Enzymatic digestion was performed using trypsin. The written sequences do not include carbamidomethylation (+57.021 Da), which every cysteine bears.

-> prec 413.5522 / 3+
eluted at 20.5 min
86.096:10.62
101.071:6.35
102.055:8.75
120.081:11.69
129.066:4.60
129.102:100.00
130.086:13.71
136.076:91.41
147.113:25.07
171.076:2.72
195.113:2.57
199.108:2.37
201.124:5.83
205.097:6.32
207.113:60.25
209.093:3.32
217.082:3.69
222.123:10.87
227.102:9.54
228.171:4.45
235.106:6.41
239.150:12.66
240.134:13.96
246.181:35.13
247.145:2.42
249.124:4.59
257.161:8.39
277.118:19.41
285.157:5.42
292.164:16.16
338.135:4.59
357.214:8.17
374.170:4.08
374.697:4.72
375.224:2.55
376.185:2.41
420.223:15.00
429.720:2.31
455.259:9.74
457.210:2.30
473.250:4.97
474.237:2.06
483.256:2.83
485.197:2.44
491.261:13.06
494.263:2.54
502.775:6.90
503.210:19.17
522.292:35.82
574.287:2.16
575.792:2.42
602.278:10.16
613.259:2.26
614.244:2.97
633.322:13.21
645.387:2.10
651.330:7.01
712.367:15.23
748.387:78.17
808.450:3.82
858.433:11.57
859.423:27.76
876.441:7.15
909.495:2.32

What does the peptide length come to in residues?
A total of 10 residues.

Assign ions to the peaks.
129.102 (y1-H2O), 136.076 (imm. Y), 748.387 (y6), 207.113 (a2), 522.292 (y4), 246.181 (y2), 859.423 (y7-NH3), 147.113 (y1), 277.118 (internal EF), 503.210 (internal PEFE), 292.164 (internal YK), 420.223 (internal YKQ), 130.086 (y1-NH3), 633.322 (y5-H2O), 491.261 (b4), 120.081 (imm. F), 858.433 (y7-H2O), 602.278 (internal PEFEV), 227.102 (internal PE), 102.055 (imm. E), 257.161 (internal KQ), 357.214 (y3-H2O), 876.441 (y7), 651.330 (y5), 502.775 (y8^2), 235.106 (b2), 101.071 (imm. Q), 473.250 (b4-H2O), 374.697 (y6^2), 249.124 (internal EF-CO), 228.171 (y2-H2O), 374.170 (internal PEF), 209.093 (internal PE-H2O), 483.256 (internal KQPE), 375.224 (y3), 494.263 (y8-NH3^2), 575.792 (y9-NH3^2), 376.185 (internal FEV), 199.108 (internal PE-CO), 429.720 (y7-H2O^2), 474.237 (b4-NH3)

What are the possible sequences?
AYKQPEFEVK
Reliability: secure, 99%
Competing matches: none in contention

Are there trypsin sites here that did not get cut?
1, namely after K3.